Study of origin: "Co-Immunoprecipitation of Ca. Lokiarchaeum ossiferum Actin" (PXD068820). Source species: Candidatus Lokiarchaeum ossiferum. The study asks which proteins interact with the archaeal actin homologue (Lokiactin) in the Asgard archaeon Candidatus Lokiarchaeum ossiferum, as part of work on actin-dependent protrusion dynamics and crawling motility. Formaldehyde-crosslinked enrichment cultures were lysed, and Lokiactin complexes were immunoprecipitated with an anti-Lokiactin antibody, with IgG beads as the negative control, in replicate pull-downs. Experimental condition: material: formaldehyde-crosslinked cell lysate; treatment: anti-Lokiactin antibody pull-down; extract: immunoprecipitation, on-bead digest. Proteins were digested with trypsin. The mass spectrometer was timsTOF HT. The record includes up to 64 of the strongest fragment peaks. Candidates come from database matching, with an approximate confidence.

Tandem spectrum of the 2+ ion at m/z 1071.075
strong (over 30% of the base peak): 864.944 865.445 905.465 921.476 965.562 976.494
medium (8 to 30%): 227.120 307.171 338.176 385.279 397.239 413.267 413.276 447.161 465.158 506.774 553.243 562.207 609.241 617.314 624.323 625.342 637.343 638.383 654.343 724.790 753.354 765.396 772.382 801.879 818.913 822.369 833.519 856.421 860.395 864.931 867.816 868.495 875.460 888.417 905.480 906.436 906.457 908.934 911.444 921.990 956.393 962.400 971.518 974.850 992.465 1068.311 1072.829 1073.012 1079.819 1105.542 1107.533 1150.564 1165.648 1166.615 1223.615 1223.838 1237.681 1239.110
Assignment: SIVLPQDLVAEAPGNIWYR
Estimated confidence: confident, 99%
PTMs: none
Formula: C99H153N25O28
Bonds covered: 9 of 18
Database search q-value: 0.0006
Source protein: 3-ketoacyl-CoA thiolase (NEF87_001314, A0ABY6HRC0)
Species: Candidatus Lokiarchaeum
What each peak is: 338.176 -> y2; 637.343 -> y4; 905.465 -> y7; 976.494 -> y8; 1105.542 -> y9; 864.944 -> y15++; 921.476 -> y16++; 413.276 -> b4; 638.383 -> b6; 965.562 -> b9; 1165.648 -> b11; 856.421 -> y15-NH3++; 385.279 -> a4